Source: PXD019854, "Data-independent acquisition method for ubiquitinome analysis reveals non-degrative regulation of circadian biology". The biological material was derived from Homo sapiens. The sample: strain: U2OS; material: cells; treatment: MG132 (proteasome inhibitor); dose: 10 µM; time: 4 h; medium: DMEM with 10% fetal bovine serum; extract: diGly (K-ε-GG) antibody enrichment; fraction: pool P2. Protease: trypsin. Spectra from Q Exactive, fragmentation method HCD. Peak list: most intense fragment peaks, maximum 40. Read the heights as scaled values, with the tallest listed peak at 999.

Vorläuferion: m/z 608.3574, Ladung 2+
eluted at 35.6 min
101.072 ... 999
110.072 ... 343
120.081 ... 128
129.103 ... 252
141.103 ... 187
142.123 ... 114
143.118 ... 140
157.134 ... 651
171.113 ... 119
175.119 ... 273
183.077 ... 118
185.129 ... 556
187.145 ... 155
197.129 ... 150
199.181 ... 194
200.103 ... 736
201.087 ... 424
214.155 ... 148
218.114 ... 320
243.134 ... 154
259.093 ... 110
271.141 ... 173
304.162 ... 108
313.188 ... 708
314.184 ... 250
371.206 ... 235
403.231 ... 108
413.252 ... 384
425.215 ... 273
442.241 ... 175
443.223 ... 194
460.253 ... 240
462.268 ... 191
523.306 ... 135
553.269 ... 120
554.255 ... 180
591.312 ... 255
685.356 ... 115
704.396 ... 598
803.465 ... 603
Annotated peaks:
- y1, 175.119
- y4, 462.268
- y5, 591.312
- y6, 704.396
- y7, 803.465
- y8++, 523.306
- b2, 171.113
- b3, 413.252
- a2, 143.118
First choice: VAK[GG]VLESSIR, near certain, 99%
Formula: C52H94N16O17
Precursor error: +1.6 ppm
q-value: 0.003
Organism: Homo sapiens
Neutral mass: 1214.700 Da
Stretches of unproven order: V1-A2, S7-I9